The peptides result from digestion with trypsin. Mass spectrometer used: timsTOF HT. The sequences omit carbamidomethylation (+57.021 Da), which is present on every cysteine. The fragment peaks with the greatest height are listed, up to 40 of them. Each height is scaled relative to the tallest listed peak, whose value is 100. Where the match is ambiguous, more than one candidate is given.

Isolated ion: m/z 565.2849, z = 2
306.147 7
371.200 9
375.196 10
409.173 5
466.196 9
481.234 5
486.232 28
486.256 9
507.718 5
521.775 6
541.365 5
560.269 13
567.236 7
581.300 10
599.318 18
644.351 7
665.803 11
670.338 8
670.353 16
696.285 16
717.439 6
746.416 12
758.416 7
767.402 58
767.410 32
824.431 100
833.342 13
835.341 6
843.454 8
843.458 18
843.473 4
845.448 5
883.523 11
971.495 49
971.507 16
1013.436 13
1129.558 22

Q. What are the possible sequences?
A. SAFGPALDSHK
Estimated probability: 99%

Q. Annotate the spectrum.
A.
824.431  y8
767.402  y7
971.495  y9
486.232  y4
599.318  y5
670.353  y6
581.300  y5-H2O
375.196  y7-H2O++
486.256  y9++
371.200  y3
644.351  b7
306.147  b3
521.775  y10++

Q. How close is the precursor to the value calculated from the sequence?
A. With a calculated m/z of 565.2855, the error comes to -1.0 ppm.

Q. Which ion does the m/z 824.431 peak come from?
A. The ion y8 gives the peak at m/z 824.431; it corresponds to the last 8 residues (GPALDSHK), charge 1+.

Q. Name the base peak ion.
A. Identity of m/z 824.431: y8 - the last 8 residues (GPALDSHK), charge 1+.

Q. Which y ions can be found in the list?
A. y3, y4, y5, y6, y7, y8, y9 and y10.